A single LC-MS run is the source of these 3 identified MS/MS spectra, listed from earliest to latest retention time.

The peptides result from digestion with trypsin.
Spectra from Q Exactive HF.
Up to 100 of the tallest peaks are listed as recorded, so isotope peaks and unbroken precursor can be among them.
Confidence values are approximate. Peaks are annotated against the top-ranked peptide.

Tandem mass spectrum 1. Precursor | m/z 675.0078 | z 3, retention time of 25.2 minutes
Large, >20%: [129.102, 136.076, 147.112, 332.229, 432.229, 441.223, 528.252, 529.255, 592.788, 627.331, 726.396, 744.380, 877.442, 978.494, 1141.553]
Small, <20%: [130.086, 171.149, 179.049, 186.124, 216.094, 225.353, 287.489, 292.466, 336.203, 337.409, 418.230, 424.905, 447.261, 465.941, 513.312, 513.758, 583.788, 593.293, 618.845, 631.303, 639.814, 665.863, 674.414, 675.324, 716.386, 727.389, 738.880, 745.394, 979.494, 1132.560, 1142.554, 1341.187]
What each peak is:
147.112 → y1
332.229 → y3
447.261 → y4
877.442 → y8
978.494 → y9
1141.553 → y10
639.814 → y11^2+
738.880 → y13^2+
744.380 → b7
441.223 → b8^2+
129.102 → y1-H2O
130.086 → y1-NH3
631.303 → y11-NH3^2+
592.788 → b11-H2O^2+
716.386 → a7
186.124 → int. GK
336.203 → int. VVH
136.076 → imm. Y
593.293 → b11-H2O^2+ 13C
979.494 → y9 13C
1142.554 → y10 13C
Sequence: RGQTCVVHYTGMLEDGKK at M+1 (very likely, 90%)

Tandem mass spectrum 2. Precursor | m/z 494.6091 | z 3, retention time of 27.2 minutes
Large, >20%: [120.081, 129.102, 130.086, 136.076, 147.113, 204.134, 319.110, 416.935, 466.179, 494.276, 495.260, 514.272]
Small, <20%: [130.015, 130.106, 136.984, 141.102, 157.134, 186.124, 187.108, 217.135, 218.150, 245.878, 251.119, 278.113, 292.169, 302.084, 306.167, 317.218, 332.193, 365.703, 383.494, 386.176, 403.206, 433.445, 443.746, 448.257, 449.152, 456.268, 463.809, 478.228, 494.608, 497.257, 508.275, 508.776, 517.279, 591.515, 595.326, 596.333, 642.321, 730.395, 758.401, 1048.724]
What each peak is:
147.113 → y1
204.134 → y2
317.218 → y3
448.257 → y4
595.326 → y5
386.176 → b3
514.272 → b4
306.167 → b5^2+
758.401 → b6
443.746 → b7^2+
517.279 → b8^2+
129.102 → y1-H2O
130.086 → y1-NH3
186.124 → y2-H2O
187.108 → y2-NH3
508.275 → b8-H2O^2+
508.776 → b8-NH3^2+
730.395 → a6
494.276 → precursor^3+
120.081 → imm. F
130.106 → y1-H2O 13C
494.608 → precursor^3+ 13C
596.333 → y5 13C
Sequence: DRNKPFKFMLGK at M+1 (near certain, 99%)

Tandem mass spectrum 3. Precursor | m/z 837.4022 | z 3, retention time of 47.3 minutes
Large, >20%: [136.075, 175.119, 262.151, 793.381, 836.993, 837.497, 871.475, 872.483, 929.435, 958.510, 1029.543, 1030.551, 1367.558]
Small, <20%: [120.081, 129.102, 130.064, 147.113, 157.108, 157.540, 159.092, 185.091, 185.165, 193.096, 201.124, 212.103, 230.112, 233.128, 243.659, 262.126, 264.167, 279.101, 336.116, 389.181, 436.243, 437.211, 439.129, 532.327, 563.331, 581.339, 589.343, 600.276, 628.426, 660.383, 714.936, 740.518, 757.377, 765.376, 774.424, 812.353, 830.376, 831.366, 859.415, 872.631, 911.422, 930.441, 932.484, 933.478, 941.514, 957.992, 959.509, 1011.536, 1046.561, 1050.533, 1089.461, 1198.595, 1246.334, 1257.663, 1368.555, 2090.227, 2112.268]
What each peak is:
175.119 → y1
532.327 → y4
589.343 → y5
660.383 → y6
774.424 → y7
871.475 → y8
436.243 → y8^2+
958.510 → y9
1029.543 → y10
1257.663 → y12
437.211 → b4
600.276 → b5
830.376 → b7
929.435 → b8
1089.461 → b10
1367.558 → b12
157.108 → y1-H2O
1011.536 → y10-H2O
812.353 → b7-H2O
911.422 → b8-H2O
185.091 → int. SP
212.103 → int. PN
336.116 → int. GYD
439.129 → int. CGYD
120.081 → imm. F
136.075 → imm. Y
872.483 → y8 13C
930.441 → b8 13C
959.509 → y9 13C
1030.551 → y10 13C
1368.555 → b12 13C
Sequence: EGLHYTEVCGYDIASPNAGPLFR at M+1 (near certain, 99%)